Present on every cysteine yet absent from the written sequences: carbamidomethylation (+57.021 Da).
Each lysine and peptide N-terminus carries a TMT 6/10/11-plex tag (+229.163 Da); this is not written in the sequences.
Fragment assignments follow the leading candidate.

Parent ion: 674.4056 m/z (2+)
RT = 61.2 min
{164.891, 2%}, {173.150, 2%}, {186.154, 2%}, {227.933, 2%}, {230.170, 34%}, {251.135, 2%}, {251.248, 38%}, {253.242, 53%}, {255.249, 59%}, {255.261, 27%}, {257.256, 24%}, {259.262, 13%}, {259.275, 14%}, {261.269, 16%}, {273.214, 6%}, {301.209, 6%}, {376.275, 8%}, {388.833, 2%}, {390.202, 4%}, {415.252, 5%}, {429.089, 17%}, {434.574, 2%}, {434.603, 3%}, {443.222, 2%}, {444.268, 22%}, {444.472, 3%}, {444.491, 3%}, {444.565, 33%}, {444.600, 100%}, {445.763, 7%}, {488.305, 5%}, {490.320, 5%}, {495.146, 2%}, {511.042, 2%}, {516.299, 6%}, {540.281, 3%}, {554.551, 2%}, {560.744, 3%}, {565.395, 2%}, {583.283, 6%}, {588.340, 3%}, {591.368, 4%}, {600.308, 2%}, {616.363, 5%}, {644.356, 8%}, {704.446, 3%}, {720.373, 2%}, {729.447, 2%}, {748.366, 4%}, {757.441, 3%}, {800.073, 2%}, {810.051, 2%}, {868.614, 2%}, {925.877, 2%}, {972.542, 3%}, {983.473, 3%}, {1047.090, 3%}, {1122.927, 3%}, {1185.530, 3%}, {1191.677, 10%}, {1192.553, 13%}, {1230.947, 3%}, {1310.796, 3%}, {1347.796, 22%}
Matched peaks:
376.275	y1
490.320	y2
591.368	y3
704.446	y4
301.209	b1
415.252	b2
516.299	b3
644.356	b4
757.441	b5
972.542	b7
273.214	a1
488.305	a3
616.363	a4
729.447	a5
1347.796	parent
230.170	whole tag
Best hit: ANTQLTNK
Estimated confidence: very likely, 90%
PTMs: only the fixed ones
Precursor mass error: +3.2 ppm
Protein match: Ankyrin repeat domain 22 (A0A3Q2DC03)
Protein positions: 64-71

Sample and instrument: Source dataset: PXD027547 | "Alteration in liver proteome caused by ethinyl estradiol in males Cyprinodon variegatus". The biological source of the sample is Cyprinodon variegatus. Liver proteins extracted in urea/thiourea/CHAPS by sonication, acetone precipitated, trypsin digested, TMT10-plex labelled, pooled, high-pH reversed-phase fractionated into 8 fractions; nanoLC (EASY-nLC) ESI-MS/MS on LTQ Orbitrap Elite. Recorded for this sample: run type: fraction series; material: liver; sex: male; TMT mix: 5 ethinyl estradiol 100 ng/L pools and 5 solvent control (DMSO) pools; time: 7 days exposure. The sample was digested using trypsin. Data were collected on LTQ Orbitrap Elite.